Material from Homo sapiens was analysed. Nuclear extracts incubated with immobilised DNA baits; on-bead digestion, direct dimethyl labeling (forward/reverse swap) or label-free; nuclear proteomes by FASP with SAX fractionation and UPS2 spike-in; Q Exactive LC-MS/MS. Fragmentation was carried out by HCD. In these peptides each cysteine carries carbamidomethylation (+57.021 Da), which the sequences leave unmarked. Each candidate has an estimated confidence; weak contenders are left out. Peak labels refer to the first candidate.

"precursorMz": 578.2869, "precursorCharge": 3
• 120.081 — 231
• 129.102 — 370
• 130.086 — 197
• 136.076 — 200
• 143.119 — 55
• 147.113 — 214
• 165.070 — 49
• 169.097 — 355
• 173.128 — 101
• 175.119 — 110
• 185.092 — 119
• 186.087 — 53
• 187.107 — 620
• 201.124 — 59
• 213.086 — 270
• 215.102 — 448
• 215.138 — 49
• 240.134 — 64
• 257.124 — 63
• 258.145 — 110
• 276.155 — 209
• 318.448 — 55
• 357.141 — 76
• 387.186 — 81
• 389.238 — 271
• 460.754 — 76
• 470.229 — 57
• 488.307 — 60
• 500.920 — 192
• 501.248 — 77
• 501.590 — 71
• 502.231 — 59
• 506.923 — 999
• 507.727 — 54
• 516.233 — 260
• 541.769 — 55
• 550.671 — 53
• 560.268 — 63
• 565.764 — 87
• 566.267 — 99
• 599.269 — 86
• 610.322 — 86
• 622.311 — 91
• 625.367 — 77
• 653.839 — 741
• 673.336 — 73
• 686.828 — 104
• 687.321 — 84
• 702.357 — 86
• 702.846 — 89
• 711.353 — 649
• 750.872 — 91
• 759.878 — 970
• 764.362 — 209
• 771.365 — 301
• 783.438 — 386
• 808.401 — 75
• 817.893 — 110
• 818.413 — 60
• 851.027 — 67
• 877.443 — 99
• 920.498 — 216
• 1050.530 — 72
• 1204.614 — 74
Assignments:
129.10	y1-H2O+
130.09	y1-NH3+
147.11	y1+
185.09	internal DP-CO
187.11	a2+
213.09	internal DP
215.10	b2+
258.15	y2-H2O+
276.16	y2+
357.14	internal PDSG
387.19	internal SGLE
389.24	y3+
460.75	y8++
488.31	y4+
506.92	y14+++
599.27	internal PDSGLE
610.32	y11++
625.37	y5+
653.84	y12++
702.36	y13-H2O++
702.85	y13-NH3++
711.35	y13++
750.87	y14-H2O++
759.88	y14++
783.44	y7+
808.40	y15-H2O++
920.50	y8+
Match: VDPDSGLEHSAHVLEK
ID confidence: very strong
Alternative assignments: -
Modified residues: none
Theoretical neutral mass: 1731.8428 Da
Error: -2.3 ppm
Backbone bonds with an ion: 11 of 15
Protein: Poly [ADP-ribose] polymerase 1 (PARP1, P09874)
Neutral mass: 1731.839 Da
Order taken from the database: V1-D2, G6-E8, S10-A11